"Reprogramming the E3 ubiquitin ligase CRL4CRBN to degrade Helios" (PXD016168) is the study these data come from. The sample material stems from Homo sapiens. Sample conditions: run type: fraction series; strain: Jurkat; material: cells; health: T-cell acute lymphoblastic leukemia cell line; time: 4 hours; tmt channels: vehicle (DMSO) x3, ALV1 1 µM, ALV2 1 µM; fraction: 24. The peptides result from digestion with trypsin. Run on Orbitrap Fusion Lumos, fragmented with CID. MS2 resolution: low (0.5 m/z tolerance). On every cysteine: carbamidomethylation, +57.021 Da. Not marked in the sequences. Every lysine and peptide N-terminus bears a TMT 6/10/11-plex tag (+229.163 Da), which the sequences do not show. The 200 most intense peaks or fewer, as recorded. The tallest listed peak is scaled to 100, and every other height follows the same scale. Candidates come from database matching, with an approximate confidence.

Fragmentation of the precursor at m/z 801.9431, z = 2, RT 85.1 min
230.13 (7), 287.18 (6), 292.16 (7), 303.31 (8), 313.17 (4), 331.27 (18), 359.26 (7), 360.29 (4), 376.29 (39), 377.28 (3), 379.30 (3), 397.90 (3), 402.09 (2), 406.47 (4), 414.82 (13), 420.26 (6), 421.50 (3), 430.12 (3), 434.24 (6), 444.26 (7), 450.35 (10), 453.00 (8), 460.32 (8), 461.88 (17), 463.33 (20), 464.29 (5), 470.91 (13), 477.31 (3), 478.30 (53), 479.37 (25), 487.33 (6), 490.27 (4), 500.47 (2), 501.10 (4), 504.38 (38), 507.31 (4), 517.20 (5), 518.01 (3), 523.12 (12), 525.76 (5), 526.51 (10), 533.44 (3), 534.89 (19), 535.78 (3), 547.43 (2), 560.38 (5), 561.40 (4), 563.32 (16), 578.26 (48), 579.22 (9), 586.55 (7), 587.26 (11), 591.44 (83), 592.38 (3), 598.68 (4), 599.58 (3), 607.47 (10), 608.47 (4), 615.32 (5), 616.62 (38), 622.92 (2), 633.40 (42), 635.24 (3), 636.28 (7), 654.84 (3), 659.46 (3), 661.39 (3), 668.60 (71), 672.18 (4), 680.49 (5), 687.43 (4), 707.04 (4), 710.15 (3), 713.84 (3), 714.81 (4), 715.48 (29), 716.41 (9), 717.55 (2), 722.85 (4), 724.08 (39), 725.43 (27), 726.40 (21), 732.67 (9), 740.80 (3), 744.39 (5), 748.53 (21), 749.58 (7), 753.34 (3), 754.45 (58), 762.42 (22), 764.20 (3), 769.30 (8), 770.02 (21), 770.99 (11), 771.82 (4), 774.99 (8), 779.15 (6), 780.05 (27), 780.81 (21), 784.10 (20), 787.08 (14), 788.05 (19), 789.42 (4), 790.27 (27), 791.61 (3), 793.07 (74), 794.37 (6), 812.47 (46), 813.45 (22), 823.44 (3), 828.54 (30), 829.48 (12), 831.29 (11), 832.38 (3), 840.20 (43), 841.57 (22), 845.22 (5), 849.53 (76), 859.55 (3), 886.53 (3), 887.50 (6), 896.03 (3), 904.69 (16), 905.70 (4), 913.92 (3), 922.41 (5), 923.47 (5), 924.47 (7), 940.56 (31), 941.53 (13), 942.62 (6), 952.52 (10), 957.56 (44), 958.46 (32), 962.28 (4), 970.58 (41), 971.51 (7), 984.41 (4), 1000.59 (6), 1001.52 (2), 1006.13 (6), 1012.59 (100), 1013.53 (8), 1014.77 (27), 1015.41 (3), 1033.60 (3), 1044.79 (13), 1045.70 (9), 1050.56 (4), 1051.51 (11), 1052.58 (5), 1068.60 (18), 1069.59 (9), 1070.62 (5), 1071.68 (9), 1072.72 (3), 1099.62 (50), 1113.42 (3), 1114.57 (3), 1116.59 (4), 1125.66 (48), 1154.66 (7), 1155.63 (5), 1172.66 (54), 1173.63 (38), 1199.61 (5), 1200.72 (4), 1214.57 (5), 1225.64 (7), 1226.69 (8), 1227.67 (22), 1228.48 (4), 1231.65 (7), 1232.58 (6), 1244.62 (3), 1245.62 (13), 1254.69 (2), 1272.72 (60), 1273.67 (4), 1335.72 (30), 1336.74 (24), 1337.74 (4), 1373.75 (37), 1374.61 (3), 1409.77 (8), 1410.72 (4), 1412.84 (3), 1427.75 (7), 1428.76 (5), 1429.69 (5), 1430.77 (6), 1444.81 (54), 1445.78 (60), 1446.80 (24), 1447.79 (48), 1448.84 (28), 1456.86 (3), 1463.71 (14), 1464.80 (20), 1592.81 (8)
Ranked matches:
  TFLYSEEQK [0.99]
Modifications: only the fixed ones
Calculated mass: 1601.8707 Da
Precursor error: +0.6 ppm
Protein's organism: Homo sapiens
Measured neutral mass: 1601.872 Da
Residues the ladder does not order: none
Annotated peaks: 376.29 -> y1 +K | 504.38 -> y2 +Q | 633.40 -> y3 +E | 762.42 -> y4 +E | 849.53 -> y5 +S | 1012.59 -> y6 +Y | 1125.66 -> y7 +L | 1272.72 -> y8 +F | 331.27 -> b1 +T | 478.30 -> b2 +F | 591.44 -> b3 +L | 754.45 -> b4 +Y | 841.57 -> b5 +S | 970.58 -> b6 +E | 1099.62 -> b7 +E | 1227.67 -> b8 +Q | 359.26 -> y1-17 | 487.33 -> y2-17 | 1254.69 -> y8-18 | 460.32 -> b2-18 | 823.44 -> b5-18 | 952.52 -> b6-18 | 303.31 -> a1 | 450.35 -> a2 | 563.32 -> y7^2+ or a3 | 793.07 -> precursor-18^2+ | 377.28 -> y1 iso1 | 592.38 -> b3 iso1 | 971.51 -> b6 iso1 | 1013.53 -> y6 iso1 | 1228.48 -> b8 iso1 | 1273.67 -> y8 iso1